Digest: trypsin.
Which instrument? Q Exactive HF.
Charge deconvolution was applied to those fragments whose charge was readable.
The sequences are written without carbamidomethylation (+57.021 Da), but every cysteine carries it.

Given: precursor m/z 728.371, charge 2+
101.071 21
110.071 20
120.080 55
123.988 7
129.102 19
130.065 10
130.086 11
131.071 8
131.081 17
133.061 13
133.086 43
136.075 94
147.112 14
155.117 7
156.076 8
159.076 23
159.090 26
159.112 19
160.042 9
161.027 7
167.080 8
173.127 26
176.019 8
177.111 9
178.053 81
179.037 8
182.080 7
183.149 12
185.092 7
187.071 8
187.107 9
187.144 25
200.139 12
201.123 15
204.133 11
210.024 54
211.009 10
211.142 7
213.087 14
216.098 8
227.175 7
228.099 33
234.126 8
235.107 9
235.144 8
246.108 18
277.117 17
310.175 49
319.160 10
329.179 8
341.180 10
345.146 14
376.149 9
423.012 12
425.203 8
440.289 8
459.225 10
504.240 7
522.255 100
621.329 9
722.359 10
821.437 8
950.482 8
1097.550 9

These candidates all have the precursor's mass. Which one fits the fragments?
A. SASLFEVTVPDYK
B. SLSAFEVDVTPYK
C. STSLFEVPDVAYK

Select A (SASLFEVTVPDYK).

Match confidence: very strong, 99%
Explained peaks: {"120.08": "F immonium", "129.10": "y1-H2O", "130.09": "y1-NH3", "131.08": "a2", "136.08": "Y immonium", "147.11": "y1", "159.08": "b2", "173.13": "int. SL-CO", "185.09": "int. PD-CO", "201.12": "int. SL", "213.09": "int. PD", "228.10": "b3-H2O", "246.11": "b3", "277.12": "int. FE", "310.18": "y2", "341.18": "b4-H2O", "376.15": "int. PDY", "425.20": "y3", "504.24": "y4-H2O", "522.26": "y4", "621.33": "y5", "821.44": "y7", "950.48": "y8", "1097.55": "y9"}